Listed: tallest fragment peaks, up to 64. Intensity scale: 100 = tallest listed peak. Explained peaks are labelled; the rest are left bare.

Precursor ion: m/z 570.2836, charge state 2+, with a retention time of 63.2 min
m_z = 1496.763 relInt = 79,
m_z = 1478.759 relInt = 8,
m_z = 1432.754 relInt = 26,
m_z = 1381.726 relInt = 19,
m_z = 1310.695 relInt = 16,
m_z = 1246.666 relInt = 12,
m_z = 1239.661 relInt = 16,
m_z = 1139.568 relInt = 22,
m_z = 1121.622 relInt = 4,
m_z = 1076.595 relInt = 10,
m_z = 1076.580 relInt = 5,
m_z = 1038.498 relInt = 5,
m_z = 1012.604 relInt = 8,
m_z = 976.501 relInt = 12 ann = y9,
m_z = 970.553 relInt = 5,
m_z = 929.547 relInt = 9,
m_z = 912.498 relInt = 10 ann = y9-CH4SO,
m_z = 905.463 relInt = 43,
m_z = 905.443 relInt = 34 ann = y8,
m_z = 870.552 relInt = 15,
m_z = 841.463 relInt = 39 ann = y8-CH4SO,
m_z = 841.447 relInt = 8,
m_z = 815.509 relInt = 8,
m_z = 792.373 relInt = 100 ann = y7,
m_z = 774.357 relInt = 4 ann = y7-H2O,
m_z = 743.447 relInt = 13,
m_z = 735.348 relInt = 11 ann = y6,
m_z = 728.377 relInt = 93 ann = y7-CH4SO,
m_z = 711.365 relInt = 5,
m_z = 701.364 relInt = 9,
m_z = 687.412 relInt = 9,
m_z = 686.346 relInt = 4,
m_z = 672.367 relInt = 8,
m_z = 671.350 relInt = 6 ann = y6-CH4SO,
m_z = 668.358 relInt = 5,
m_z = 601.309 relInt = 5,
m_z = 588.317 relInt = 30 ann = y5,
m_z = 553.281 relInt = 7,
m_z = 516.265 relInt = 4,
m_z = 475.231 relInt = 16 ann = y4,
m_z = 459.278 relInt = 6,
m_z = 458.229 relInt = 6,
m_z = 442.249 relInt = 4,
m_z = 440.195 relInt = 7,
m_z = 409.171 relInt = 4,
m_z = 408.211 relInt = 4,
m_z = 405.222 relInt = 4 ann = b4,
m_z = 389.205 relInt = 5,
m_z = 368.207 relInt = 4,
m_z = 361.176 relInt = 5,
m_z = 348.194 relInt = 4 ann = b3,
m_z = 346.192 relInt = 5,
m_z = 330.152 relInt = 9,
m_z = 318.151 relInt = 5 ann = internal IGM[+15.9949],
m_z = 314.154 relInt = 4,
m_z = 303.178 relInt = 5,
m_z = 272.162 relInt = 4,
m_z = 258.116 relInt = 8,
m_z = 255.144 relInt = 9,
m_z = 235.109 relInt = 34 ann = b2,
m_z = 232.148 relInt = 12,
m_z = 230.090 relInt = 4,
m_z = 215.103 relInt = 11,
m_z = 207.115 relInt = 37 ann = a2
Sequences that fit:
#1 YAIGM[+15.9949]LNEGR - 99%
Modifications: oxidation on M5
Chemical formula: C48H78N14O16S
Precursor error: +7.5 ppm
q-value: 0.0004
Protein: Short/branched chain specific acyl-CoA dehydrogenase, mitochondrial (acadsb.L, A0A974HBM8)
Protein positions: 282-291
Protein's organism: Xenopus laevis
Neutral mass: 1138.553 Da

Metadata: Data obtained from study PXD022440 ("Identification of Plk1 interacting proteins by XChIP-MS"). The biological material was derived from Xenopus laevis. Conditions of this sample: material: chromatin immunoprecipitate from sperm nuclei replicated in egg extract; extract: formaldehyde cross-linked chromatin immunoprecipitation, in-gel tryptic digest. Enzyme: trypsin. Mass spectrometer: TripleTOF 4600.